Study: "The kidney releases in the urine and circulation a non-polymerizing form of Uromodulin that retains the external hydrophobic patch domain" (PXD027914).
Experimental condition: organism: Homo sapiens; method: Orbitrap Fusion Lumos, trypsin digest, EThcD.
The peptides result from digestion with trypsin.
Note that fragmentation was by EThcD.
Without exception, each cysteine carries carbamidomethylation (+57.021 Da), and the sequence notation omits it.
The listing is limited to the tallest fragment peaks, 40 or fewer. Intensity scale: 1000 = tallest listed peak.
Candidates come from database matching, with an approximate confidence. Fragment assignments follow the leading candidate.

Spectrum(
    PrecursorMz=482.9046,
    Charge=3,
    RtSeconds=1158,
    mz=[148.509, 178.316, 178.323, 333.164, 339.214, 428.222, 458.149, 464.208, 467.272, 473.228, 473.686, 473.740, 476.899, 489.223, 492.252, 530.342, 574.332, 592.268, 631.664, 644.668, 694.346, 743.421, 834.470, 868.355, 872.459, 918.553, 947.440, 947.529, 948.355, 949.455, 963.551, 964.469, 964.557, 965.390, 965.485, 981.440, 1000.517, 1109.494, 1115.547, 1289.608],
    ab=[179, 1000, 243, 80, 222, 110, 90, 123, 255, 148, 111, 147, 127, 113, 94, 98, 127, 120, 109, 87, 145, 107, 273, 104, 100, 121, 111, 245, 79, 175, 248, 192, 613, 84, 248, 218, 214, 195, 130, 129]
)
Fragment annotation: 333.164 -> z(3), 339.214 -> c(3), 428.222 -> b(7)^2+, 464.208 -> y(4), 467.272 -> c(4), 476.899 -> precursor-H2O^3+, 492.252 -> b(8)^2+, 592.268 -> y(5), 743.421 -> c(6), 868.355 -> z(7), 872.459 -> c(7), 965.485 -> b(8)-H2O, 981.440 -> z(8), 1000.517 -> c(8), 1109.494 -> z(9), 1115.547 -> c(9), 1289.608 -> c(11)
Candidate: ALHQLYEQDSSR [0.99]
Order taken from the database: A1-H3